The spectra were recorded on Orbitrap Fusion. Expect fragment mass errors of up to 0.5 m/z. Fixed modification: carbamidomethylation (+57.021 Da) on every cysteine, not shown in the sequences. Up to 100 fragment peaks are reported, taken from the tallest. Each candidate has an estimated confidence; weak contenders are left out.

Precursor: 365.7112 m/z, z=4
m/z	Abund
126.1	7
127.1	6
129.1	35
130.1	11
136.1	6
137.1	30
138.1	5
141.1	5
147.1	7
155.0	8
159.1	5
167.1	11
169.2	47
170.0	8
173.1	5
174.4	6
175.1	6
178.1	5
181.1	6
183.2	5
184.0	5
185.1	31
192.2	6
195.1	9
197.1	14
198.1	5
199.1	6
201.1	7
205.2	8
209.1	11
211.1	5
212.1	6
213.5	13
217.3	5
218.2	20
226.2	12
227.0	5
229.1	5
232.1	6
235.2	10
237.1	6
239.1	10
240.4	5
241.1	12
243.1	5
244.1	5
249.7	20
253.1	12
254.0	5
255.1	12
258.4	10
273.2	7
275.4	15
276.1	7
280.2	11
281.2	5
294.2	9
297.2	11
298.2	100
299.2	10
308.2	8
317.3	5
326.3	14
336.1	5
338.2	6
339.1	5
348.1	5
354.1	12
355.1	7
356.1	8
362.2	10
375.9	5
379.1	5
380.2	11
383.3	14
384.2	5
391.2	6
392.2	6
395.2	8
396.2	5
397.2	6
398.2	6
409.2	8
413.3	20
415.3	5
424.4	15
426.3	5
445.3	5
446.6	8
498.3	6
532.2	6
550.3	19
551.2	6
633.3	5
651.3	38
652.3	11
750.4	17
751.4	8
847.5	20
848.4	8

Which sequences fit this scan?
{"K[Label:13C(6)15N(2)]K[Label:13C(6)15N(2)]QDPPVTHDLR[Label:13C(6)15N(4)]": "99%"}

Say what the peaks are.
- 185.1: y1 +R[Label:13C(6)15N(4)]
- 298.2: y2 +L
- 413.3: y3 +D
- 550.3: y4 +H
- 651.3: y5 +T
- 326.3: y5++
- 750.4: y6 +V
- 847.5: y7 +P
- 424.4: y7++
- 354.1: y9+++ +DP
- 273.2: b2 +K[Label:13C(6)15N(2)]K[Label:13C(6)15N(2)]
- 137.1: b2++
- 167.1: y1-H2O
- 280.2: y2-H2O
- 395.2: y3-H2O
- 532.2: y4-H2O
- 633.3: y5-H2O
- 383.3: b3-H2O
- 498.3: b4-H2O
- 551.2: y4 13C
- 652.3: y5 13C
- 751.4: y6 13C
- 848.4: y7 13C

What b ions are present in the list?
b2.

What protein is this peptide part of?
DnaJ homolog subfamily B member 1 (DNAJB1, P25685), residues 158 to 169.

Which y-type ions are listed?
y1, y2, y3, y4, y5, y6, y7 and y9.

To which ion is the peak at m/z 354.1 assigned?
Assignment for m/z 354.1: y9+++, i.e. the last 9 residues (DPPVTHDLR), charge 3+.